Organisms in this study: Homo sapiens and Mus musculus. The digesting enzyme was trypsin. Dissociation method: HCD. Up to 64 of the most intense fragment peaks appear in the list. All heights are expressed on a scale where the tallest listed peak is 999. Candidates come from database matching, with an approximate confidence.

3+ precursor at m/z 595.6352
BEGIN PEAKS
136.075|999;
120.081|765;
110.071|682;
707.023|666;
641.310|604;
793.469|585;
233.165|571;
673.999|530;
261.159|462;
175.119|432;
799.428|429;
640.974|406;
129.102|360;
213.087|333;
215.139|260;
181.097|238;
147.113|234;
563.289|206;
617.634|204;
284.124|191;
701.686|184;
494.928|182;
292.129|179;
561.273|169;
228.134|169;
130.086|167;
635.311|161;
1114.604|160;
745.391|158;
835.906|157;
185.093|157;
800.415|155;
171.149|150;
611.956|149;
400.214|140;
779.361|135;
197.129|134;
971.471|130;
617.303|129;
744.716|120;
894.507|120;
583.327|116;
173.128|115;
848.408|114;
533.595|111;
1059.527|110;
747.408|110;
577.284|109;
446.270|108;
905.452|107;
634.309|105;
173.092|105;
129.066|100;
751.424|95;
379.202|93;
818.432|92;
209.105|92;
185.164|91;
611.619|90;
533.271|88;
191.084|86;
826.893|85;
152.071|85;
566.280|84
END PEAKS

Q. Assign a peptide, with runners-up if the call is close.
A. PDAATTNGYTPLHISAR
Confidence in the match: secure

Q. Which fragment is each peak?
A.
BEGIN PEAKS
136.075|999 imm. Y;
120.081|765 ?;
110.071|682 imm. H;
707.023|666 ?;
641.310|604 ?;
793.469|585 y7;
233.165|571 ?;
673.999|530 ?;
261.159|462 ?;
175.119|432 y1;
799.428|429 ?;
640.974|406 ?;
129.102|360 ?;
213.087|333 b2;
215.139|260 ?;
181.097|238 ?;
147.113|234 ?;
563.289|206 y16^3+;
617.634|204 ?;
284.124|191 b3;
701.686|184 ?;
494.928|182 ?;
292.129|179 ?;
561.273|169 ?;
228.134|169 ?;
130.086|167 ?;
635.311|161 ?;
1114.604|160 y10;
745.391|158 ?;
835.906|157 y16-17^2+;
185.093|157 a2;
800.415|155 ?;
171.149|150 ?;
611.956|149 ?;
400.214|140 ?;
779.361|135 ?;
197.129|134 ?;
971.471|130 ?;
617.303|129 ?;
744.716|120 ?;
894.507|120 y8;
583.327|116 y5;
173.128|115 ?;
848.408|114 ?;
533.595|111 ?;
1059.527|110 ?;
747.408|110 ?;
577.284|109 ?;
446.270|108 y4;
905.452|107 ?;
634.309|105 ?;
173.092|105 ?;
129.066|100 ?;
751.424|95 ?;
379.202|93 ?;
818.432|92 ?;
209.105|92 ?;
185.164|91 ?;
611.619|90 ?;
533.271|88 ?;
191.084|86 ?;
826.893|85 ?;
152.071|85 ?;
566.280|84 ?
END PEAKS